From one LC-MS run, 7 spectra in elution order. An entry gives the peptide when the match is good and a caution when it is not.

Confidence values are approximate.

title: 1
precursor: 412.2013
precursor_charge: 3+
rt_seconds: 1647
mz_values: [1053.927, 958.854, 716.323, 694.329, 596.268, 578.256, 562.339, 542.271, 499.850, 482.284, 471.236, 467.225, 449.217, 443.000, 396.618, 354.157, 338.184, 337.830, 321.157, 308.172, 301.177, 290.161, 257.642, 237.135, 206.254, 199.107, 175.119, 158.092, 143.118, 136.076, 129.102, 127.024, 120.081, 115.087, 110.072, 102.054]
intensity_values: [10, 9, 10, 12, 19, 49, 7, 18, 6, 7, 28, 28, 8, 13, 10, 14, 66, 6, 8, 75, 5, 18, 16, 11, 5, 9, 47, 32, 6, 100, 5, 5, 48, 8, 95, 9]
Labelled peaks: 102.054 -> imm(E) | 110.072 -> imm(H) | 136.076 -> imm(Y) | 143.118 -> a2 | 158.092 -> y1-NH3 | 175.119 -> y1 | 237.135 -> int(VH) | 290.161 -> b3-H2O | 308.172 -> b3 | 321.157 -> y2-NH3 | 338.184 -> y2 | 449.217 -> y3-H2O | 467.225 -> y3 | 471.236 -> b4 | 542.271 -> b5 | 578.256 -> y4-H2O | 596.268 -> y4
Assignment: AVHYAPEEYR (near certain, 99%)
Mods: none; Bond coverage: 7 of 9

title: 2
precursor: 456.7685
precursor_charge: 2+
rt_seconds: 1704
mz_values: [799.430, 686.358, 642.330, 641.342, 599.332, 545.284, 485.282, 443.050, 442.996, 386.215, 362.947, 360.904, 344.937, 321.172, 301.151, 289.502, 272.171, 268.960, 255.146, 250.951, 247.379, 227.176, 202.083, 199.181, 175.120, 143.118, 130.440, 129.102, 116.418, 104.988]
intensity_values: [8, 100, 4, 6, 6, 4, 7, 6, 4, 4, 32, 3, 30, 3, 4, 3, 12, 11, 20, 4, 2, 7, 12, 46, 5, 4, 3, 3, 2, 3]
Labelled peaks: 175.120 -> y1 | 199.181 -> a2 | 202.083 -> int(SN) | 227.176 -> b2 | 255.146 -> y2-NH3 | 272.171 -> y2 | 301.151 -> int(SNV) | 386.215 -> y3 | 485.282 -> y4 | 599.332 -> y5 | 686.358 -> y6 | 799.430 -> y7
Assignment: LLSNVNPR (near certain, 99%)
Mods: none; Bond coverage: 7 of 7

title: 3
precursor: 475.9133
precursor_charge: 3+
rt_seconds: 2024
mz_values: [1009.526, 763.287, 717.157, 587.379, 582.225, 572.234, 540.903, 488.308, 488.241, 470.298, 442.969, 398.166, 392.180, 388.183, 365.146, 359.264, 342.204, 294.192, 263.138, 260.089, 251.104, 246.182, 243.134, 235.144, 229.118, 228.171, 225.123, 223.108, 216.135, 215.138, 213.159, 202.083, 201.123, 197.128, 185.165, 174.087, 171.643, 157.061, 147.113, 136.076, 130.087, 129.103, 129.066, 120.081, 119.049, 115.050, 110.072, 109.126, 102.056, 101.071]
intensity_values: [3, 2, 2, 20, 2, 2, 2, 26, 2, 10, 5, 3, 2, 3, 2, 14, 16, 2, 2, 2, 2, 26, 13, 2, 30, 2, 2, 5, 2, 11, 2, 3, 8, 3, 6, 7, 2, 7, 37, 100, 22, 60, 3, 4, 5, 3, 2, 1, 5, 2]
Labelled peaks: 102.056 -> imm(E) | 129.103 -> y1-H2O | 130.087 -> y1-NH3 | 136.076 -> imm(Y) | 147.113 -> y1 | 174.087 -> a2 | 185.165 -> int(LV-CO) | 201.123 -> int(VE-CO) | 202.083 -> b2 | 213.159 -> int(LV) | 215.138 -> int(EL-CO) | 216.135 -> int(SK) | 223.108 -> int(SY-CO) | 225.123 -> int(EL-H2O) | 228.171 -> y2-H2O | 229.118 -> int(VE) | 235.144 -> int(YV-CO) | 243.134 -> int(EL) | 246.182 -> y2 | 251.104 -> int(SY) | 260.089 -> int(GDS) | 263.138 -> int(YV) | 294.192 -> y5(2+) | 342.204 -> int(VEL) | 359.264 -> y3 | 388.183 -> int(SKGD) | 392.180 -> int(YVE) | 470.298 -> y4-H2O | 488.308 -> y4 | 572.234 -> b6-NH3 | 587.379 -> y5 | 1009.526 -> y9
Assignment: NSSKGDSYVELVK (near certain, 99%)
Mods: none; Bond coverage: 7 of 12

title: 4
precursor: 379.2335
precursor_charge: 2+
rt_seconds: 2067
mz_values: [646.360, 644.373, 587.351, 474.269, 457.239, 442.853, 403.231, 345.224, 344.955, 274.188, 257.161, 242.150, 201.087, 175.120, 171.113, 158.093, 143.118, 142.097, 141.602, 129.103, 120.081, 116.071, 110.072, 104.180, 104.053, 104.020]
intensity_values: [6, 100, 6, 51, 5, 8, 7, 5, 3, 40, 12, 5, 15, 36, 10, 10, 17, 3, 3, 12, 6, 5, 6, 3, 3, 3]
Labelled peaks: 143.118 -> a2 | 158.093 -> y1-NH3 | 171.113 -> b2 | 175.120 -> y1 | 201.087 -> int(AE) | 242.150 -> int(GIA) | 257.161 -> y2-NH3 | 274.188 -> y2 | 403.231 -> y3 | 457.239 -> y4-NH3 | 474.269 -> y4 | 587.351 -> y5 | 644.373 -> y6
Assignment: LGIAEVR (toss-up, 50%); or IGLAEVR (toss-up, 50%)

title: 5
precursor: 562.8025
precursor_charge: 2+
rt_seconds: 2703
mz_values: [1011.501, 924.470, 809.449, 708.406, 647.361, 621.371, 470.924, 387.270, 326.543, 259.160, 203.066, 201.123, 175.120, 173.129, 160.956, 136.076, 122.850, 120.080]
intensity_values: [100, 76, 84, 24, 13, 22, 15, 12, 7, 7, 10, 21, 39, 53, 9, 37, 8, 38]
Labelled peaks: 120.080 -> imm(F) | 173.129 -> a2 | 175.120 -> y1 | 201.123 -> b2 | 203.066 -> int(SD) | 387.270 -> y3 | 621.371 -> y5 | 708.406 -> y6 | 809.449 -> y7 | 924.470 -> y8 | 1011.501 -> y9
Assignment: ISDTSSFLVR (near certain, 99%)
Mods: none; Bond coverage: 7 of 9

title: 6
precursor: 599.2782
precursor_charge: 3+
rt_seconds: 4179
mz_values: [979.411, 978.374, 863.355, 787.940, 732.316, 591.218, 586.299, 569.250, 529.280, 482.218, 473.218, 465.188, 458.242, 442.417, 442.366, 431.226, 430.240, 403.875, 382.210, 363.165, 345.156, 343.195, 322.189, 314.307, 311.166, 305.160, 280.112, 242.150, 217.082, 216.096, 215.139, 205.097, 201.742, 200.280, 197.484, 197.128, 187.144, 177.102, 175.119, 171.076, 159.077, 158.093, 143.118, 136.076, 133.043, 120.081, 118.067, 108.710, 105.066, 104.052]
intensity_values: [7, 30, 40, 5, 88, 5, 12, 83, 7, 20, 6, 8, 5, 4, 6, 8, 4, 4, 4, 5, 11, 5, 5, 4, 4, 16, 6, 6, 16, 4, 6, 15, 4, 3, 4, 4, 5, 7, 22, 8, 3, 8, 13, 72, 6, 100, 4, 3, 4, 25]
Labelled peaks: 104.052 -> imm(M) | 120.081 -> imm(F) | 133.043 -> imm(C(cam)) | 136.076 -> imm(Y) | 158.093 -> y1-NH3 | 159.077 -> int(GT) | 175.119 -> y1 | 177.102 -> a2 | 187.144 -> int(TI-CO) | 197.128 -> int(TI-H2O) | 205.097 -> b2 | 215.139 -> int(TI) | 216.096 -> int(GGT) | 217.082 -> int(TD) | 242.150 -> int(IAG) | 305.160 -> y2-NH3 | 322.189 -> y2 | 345.156 -> b4-H2O | 363.165 -> b4 | 458.242 -> b5-H2O | 465.188 -> y3-NH3 | 482.218 -> y3 | 529.280 -> b6-H2O | 569.250 -> y4 | 586.299 -> b7-H2O | 732.316 -> y5 | 863.355 -> y6 | 978.374 -> y7
Assignment: FGGTIAGLTDMYSC[+57.0215]FR (near certain, 99%)
Mods: carbamidomethylation on C14; Bond coverage: 9 of 15

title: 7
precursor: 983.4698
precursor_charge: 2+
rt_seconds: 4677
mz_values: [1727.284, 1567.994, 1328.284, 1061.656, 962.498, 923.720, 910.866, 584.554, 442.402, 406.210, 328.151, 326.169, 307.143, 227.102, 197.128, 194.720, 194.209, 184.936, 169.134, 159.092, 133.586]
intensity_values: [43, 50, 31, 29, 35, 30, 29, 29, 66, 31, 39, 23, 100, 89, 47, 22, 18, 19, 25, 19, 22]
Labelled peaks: 159.092 -> imm(W) | 169.134 -> a2 | 197.128 -> b2 | 307.143 -> y2 | 326.169 -> b3 | 328.151 -> int(PET) | 406.210 -> y3 | 962.498 -> y8
Assignment: VPETWDEFISNLEVC[+57.0215]K (very likely, 90%)
Mods: carbamidomethylation on C15; Bond coverage: 5 of 15

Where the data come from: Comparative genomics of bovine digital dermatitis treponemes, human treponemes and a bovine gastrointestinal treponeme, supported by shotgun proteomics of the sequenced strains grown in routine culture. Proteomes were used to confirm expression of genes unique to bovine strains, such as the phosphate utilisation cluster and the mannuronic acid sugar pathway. Conditions of this sample: material: cell pellet. Proteins were digested with trypsin. The measurements were made on Q Exactive.